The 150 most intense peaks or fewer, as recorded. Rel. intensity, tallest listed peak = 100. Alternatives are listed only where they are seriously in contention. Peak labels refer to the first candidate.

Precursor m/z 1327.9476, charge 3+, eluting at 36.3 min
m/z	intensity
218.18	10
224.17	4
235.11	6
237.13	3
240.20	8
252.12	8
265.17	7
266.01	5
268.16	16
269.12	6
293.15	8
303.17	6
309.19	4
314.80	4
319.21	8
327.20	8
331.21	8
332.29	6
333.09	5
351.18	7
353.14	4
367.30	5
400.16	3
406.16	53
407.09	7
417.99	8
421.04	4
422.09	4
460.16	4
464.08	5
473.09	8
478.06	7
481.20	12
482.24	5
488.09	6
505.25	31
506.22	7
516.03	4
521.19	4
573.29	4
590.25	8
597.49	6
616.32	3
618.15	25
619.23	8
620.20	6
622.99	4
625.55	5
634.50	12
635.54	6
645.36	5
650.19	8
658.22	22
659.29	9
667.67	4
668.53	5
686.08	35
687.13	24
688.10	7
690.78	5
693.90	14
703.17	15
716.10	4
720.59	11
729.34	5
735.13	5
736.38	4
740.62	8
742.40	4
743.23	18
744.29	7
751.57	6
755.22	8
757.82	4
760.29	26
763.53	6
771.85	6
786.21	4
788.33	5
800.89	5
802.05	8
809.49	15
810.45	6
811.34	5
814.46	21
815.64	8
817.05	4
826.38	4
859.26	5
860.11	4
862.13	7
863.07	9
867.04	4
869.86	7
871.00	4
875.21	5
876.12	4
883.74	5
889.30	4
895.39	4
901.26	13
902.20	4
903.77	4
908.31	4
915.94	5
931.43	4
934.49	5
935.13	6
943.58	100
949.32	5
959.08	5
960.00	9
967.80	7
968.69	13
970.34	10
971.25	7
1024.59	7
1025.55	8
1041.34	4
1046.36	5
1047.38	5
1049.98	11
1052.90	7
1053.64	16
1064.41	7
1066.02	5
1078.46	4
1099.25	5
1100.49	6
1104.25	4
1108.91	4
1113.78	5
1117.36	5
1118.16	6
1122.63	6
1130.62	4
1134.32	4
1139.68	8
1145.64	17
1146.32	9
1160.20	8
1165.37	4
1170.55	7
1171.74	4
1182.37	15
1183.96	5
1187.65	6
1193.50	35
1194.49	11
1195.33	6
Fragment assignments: 218.18 y2 +AK, 319.21 y3 +T, 406.16 y4 +S, 505.25 y5 +V, 618.15 y6 +L, 755.22 y7 +H, 970.34 y9 +TN, 1170.55 y11 +AE, 634.50 y12(2+) +P, 809.49 y15(2+) +VNH, 331.21 b3 +GIC[Carbamidomethyl], 686.08 b6 +SMH, 743.23 b7 +G, 814.46 b8 +A, 901.26 b9 +S, 1064.41 b10 +Y, 1193.50 b11 +E, 658.22 a6, 407.09 y4 M+1, 506.22 y5 M+1, 619.23 y6 M+1, 744.29 b7 M+1, 815.64 b8 M+1, 902.20 b9 M+1, 971.25 y9 M+1, 1171.74 y11 M+1, 1194.49 b11 M+1
First choice: GIC[Carbamidomethyl]SMHGASYEYTYEQGYPAVVNHPAETNHLVSTAK
ID confidence: confident
Alternatives: none
Chemical formula: C174H257N47O57S2
Precursor error: +2.8 ppm
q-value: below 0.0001
From protein: Putative amidohydrolase YhaA (yhaA, O07598)
Taxon: Bacillus subtilis
Neutral mass: 3980.821 Da
Order not fixed by the main ion series: G1-C3, S4-H6, Y12-V21, V22-H24, A26-E27, T28-N29, A35-K36

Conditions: Sample organism: Bacillus subtilis subsp. subtilis NCIB 3610 = ATCC 6051 = DSM 10. Recorded for this sample: strain: NCIB 3610; material: pellicle biofilm cells; time: 32 h. Digestion enzyme: trypsin. The spectra were recorded with HCD fragmentation. Expect fragment mass errors of up to 0.5 m/z.